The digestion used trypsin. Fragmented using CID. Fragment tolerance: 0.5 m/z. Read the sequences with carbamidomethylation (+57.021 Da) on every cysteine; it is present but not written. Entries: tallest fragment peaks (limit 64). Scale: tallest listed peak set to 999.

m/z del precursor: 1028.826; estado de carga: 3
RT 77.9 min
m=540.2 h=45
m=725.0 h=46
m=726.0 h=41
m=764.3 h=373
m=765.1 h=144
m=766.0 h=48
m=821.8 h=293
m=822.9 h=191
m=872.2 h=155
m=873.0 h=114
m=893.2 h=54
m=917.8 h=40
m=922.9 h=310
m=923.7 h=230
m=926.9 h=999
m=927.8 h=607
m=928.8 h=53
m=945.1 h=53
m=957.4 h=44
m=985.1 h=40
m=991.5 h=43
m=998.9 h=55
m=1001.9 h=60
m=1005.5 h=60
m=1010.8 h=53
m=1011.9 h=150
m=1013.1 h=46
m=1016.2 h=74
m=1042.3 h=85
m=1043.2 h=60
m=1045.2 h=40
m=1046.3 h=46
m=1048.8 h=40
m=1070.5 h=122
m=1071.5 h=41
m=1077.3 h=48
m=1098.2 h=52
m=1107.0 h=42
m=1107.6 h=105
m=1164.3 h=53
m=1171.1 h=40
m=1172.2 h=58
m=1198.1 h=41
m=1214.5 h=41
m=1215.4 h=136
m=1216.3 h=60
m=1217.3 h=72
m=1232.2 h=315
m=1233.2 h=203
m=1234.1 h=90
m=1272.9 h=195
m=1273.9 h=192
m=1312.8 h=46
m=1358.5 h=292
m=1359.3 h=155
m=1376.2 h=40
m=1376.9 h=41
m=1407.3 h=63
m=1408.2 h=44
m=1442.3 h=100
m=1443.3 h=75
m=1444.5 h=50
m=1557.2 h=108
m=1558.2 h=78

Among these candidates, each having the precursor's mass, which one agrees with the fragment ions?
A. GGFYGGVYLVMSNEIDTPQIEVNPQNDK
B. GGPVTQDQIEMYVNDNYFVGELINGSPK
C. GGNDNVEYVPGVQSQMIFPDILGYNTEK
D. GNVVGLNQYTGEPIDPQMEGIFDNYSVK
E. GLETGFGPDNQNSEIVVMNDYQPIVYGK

D: GNVVGLNQYTGEPIDPQMEGIFDNYSVK.

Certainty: 99%
Assigned peaks: 725.0 y6, 872.2 y7, 1042.3 y9, 821.8 y14^2, 926.9 y16^2, 991.5 y17^2, 1070.5 y19^2, 1272.9 y22^2, 1358.5 y24^2, 540.2 b6, 945.1 b9, 1046.3 b10, 1232.2 b12, 1442.3 b14, 957.4 b18^2, 1107.0 b21^2, 1214.5 b12-18, 1215.4 b12-17, 764.3 y13^2 or b8-18, 1043.2 y9 13C, 1216.3 b12-17 13C, 1233.2 b12 13C, 1443.3 b14 13C